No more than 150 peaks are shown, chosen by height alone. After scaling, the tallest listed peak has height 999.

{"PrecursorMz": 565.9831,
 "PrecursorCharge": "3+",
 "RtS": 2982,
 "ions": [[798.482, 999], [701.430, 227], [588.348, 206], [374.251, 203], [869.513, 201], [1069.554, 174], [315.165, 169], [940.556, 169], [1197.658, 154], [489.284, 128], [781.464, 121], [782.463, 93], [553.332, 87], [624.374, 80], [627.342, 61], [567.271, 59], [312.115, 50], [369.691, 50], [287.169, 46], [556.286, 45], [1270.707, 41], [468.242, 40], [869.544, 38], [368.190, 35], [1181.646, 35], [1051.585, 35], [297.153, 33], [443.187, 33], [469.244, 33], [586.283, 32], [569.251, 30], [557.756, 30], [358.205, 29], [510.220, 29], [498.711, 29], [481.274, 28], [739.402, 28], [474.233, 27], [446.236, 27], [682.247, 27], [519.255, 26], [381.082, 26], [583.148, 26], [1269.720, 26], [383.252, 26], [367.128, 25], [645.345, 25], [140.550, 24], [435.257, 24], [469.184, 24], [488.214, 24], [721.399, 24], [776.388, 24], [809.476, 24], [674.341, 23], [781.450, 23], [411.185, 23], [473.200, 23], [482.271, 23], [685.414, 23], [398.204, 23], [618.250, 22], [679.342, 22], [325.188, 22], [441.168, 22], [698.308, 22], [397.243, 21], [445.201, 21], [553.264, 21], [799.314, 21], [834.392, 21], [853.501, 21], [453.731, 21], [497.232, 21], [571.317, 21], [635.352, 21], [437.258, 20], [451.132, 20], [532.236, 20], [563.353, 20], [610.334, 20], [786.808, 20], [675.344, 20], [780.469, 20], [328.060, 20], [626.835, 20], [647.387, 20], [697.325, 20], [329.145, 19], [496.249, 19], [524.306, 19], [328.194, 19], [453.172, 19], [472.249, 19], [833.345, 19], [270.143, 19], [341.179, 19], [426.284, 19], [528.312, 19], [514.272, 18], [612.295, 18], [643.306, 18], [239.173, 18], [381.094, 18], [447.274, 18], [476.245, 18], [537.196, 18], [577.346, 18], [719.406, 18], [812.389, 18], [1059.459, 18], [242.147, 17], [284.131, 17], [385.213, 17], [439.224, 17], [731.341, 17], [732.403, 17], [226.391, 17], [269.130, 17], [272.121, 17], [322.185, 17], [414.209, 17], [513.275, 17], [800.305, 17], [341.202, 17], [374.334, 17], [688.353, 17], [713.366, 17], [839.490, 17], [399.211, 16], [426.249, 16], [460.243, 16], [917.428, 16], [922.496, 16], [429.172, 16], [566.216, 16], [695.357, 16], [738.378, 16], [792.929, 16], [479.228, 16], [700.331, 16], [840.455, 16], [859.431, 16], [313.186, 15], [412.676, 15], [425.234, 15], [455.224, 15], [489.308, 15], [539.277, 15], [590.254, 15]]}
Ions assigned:
| m/z | ion |
|---|---|
| 374.251 | y3 +KAR |
| 489.284 | y4 +D |
| 588.348 | y5 +V |
| 701.430 | y6 +L |
| 798.482 | y7 +P |
| 869.513 | y8 +A |
| 435.257 | y8(2+) |
| 940.556 | y9 +A |
| 1197.658 | y11 +QE |
| 315.165 | b4 |
| 627.342 | b7 +LAQ |
| 472.249 | y4-NH3 |
| 571.317 | y5-NH3 |
| 780.469 | y7-H2O |
| 781.450 | y7-NH3 |
| 1051.585 | y10-H2O |
| 297.153 | b4-H2O |
| 481.274 | b6-H2O |
| 738.378 | b8-H2O |
| 287.169 | a4 |
| 242.147 | int. GLA |
| 272.121 | int. EAA |
| 313.186 | int. LAQ |
| 329.145 | int. AQE |
| 553.332 | int. PLVDK |
| 624.374 | int. PLVDKA |
Best candidate: IGSGLAQEAAPLVDKAR (prob. 99%)
Modifications: none
Formula: C73H126N22O24
Bond coverage: 10 of 16
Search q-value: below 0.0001
Neutral mass: 1694.927 Da
Order not fixed by the main ion series: I1-G4, L5-A6, K15-R17

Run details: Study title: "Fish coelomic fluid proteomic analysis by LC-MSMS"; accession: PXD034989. Protease: trypsin. Measurements were performed with timsTOF Pro as the instrument.